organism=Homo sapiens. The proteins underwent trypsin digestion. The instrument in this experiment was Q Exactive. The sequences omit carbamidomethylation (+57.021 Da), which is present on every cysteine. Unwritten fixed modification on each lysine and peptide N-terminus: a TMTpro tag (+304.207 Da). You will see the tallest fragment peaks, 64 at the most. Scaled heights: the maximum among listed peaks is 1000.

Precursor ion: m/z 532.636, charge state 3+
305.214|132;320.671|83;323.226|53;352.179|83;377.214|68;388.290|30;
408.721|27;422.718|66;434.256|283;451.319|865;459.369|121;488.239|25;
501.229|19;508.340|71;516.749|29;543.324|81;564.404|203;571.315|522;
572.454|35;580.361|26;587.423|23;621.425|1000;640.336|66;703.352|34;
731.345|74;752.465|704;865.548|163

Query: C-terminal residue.
Lysine (K)

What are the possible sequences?
1. EHCLMGIK (confident, 99%)

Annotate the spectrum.
305.214 tag ion | 422.718 b(4)++ | 434.256 b(1) | 451.319 y(1) | 488.239 b(5)++ | 516.749 b(6)++ | 543.324 a(2) | 564.404 y(2) | 571.315 b(2) | 621.425 y(3) | 703.352 a(3) | 731.345 b(3) | 752.465 y(4) | 865.548 y(5)